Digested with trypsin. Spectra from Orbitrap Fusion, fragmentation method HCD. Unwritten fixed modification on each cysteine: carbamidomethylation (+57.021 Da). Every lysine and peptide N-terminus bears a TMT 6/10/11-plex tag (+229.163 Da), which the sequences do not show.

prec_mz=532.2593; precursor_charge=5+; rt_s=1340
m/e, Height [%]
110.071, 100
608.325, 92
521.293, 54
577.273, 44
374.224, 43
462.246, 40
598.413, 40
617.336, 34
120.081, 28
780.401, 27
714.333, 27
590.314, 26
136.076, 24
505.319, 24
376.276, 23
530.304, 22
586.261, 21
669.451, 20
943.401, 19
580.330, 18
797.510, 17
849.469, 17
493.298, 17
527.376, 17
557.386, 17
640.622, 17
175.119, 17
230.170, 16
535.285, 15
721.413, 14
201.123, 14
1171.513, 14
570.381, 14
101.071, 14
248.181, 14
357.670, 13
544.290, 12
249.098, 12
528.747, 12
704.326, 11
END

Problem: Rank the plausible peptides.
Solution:
  GSFSIQHTYHVDINDHDWTR (confidence 99%)

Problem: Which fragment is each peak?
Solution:
175.12  y1
462.25  y3
577.27  y4
714.33  y5
357.67  y5²⁺
943.40  y7
528.75  y8²⁺
1171.51  y9
586.26  y9²⁺
704.33  y11²⁺
374.22  b2
521.29  b3
608.33  b4
721.41  b5
849.47  b6
544.29  b8²⁺
590.31  b4-H2O
535.29  b8-H2O²⁺
493.30  a3
580.33  a4
201.12  internal-SI
101.07  immonium Q
110.07  immonium H
120.08  immonium F
136.08  immonium Y
230.17  cleaved tag

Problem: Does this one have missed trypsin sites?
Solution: Zero missed sites.

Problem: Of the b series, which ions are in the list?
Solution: b2, b3, b4, b5, b6 and b8.

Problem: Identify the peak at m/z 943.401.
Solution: That's y7 at m/z 943.401, in other words the last 7 residues (NDHDWTR), charge 1+.